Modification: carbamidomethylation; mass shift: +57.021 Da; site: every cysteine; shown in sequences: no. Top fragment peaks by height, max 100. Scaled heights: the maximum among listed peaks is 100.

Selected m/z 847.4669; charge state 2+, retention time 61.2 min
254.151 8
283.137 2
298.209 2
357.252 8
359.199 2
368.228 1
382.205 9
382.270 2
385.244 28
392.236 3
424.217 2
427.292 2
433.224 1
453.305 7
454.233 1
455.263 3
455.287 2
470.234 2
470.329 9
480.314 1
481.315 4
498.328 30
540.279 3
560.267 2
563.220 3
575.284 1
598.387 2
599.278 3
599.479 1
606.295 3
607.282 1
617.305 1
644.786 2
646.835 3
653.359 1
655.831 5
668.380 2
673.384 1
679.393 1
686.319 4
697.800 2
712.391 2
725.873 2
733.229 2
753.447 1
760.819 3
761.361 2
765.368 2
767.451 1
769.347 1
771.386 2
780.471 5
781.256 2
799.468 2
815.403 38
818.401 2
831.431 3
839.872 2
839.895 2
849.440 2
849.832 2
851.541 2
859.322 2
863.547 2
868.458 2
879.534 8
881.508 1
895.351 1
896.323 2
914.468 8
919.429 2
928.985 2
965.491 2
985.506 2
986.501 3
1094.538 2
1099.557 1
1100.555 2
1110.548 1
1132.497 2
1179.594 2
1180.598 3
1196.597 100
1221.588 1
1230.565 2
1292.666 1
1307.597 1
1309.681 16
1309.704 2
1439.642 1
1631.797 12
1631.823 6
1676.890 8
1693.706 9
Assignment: ASLILPNAVPTGNSSPR (confidence 0.99)
Formula: C73H124N22O24; Monoisotopic mass: 1692.9159 Da; Precursor error: +2.0 ppm; Share of listed intensity explained: 59%; Precursor neutral mass: 1692.919 Da
Fragment matches: b3-H2O (254.151) | internal PNA (283.137) | a4 (357.252) | y3 (359.199) | b4 (385.244) | internal SLIL (427.292) | b5-H2O (480.314) | b5 (498.328) | y6-H2O (599.278) | y6 (617.305) | y13-NH3 2+ (646.835) | b8 (780.471) | y8 (815.403) | b9 (879.534) | y9 (914.468) | y10 (985.506) | y11 (1099.557) | y12-NH3 (1179.594) | y12-NH3 M+1 (1180.598) | y12 (1196.597) | y13-NH3 (1292.666) | y13 (1309.681)

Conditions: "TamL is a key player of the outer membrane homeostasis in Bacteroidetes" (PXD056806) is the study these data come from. The sample was sourced from Flavobacterium johnsoniae. Recorded for this sample: medium: CYE medium. The proteins were cleaved with trypsin. Measured on timsTOF Pro.